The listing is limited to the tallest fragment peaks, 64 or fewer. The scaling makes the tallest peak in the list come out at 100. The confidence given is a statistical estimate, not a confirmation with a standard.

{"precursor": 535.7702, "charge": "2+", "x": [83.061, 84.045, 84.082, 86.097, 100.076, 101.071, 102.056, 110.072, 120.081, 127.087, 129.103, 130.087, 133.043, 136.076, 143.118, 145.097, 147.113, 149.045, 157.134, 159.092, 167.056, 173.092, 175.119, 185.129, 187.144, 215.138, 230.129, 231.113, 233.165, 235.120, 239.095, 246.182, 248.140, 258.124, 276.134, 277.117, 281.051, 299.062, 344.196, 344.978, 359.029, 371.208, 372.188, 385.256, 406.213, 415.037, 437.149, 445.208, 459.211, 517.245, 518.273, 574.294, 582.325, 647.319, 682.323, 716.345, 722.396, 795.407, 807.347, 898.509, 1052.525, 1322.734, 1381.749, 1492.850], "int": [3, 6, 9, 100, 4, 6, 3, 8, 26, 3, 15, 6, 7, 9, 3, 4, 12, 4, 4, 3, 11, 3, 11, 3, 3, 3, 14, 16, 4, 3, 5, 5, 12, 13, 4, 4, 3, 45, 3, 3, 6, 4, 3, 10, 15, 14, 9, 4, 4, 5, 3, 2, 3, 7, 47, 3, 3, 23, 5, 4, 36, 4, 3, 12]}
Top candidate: QFIFEC[Carbamidomethyl]VK (prob. 0.99)
Error: -0.8 ppm | Explained intensity: 55% | Backbone bonds with an ion: 5 of 7 | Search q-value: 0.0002 | Measured neutral mass: 1069.526 Da | Residues whose order the peaks leave open: Q1-F2, F4-E5
Peak assignments: 147.113 is y1 | 246.182 is y2 | 406.213 is y3 | 682.323 is y5 | 795.407 is y6 | 276.134 is b2 | 129.103 is y1-H2O | 130.087 is y1-NH3 | 517.245 is y4-H2O | 258.124 is b2-H2O | 371.208 is b3-H2O | 372.188 is b3-NH3 | 518.273 is b4-H2O | 647.319 is b5-H2O | 807.347 is b6-H2O | 101.071 is a1 | 248.140 is a2 | 277.117 is FE internal | 437.149 is FEC[Carbamidomethyl] internal | 84.045 is imm. E-H2O | 84.082 is imm. K-NH3 | 86.097 is imm. L/I | 102.056 is imm. E | 120.081 is imm. F | 133.043 is imm. C(cam)

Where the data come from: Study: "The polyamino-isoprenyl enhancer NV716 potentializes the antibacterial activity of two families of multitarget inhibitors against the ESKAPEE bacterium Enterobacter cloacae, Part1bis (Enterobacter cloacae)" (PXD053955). This one is from Enterobacter cloacae. Proteins were subjected to digestion with trypsin. Instrument used: Q Exactive Plus. Peaks come from MaxQuant's processed lists, in which most multiply charged fragments are given as 1+.